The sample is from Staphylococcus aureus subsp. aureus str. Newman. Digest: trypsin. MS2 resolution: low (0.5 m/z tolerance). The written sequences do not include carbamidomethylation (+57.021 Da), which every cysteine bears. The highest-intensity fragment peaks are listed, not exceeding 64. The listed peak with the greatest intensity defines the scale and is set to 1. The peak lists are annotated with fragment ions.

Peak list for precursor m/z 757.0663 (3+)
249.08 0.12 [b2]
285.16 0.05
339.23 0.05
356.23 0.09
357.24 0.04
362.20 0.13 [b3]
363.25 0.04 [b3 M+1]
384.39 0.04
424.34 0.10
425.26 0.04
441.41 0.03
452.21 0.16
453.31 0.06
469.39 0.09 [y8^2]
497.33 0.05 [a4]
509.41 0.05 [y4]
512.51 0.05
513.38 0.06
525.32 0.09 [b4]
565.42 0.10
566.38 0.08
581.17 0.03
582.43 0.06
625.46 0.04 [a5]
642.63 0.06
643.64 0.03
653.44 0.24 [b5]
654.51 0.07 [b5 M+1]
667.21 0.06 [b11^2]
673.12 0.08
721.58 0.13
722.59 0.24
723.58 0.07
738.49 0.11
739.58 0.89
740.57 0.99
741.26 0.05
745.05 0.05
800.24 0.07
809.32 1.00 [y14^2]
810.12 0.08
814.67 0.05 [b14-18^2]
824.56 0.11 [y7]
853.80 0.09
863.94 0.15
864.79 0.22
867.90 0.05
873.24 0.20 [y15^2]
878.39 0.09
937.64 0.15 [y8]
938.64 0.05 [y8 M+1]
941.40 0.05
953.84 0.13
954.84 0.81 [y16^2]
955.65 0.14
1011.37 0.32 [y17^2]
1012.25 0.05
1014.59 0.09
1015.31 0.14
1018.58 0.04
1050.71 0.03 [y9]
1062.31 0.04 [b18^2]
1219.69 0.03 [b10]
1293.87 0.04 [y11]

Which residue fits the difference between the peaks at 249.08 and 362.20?
The difference is 113.12, which corresponds to leucine or isoleucine (L/I), residue mass 113.08.

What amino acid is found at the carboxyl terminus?
Lysine, K.

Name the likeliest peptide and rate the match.
[Gln->pyro-Glu]-QHIYQPLIDQLLAEDKAYK
Reliability: firm

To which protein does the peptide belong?
Glutamate--tRNA ligase (gltX, A6QEI0), residues 89 to 107.

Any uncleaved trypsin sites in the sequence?
1 missed, following K16.

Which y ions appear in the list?
y4, y7, y8, y9, y11, y14, y15, y16 and y17.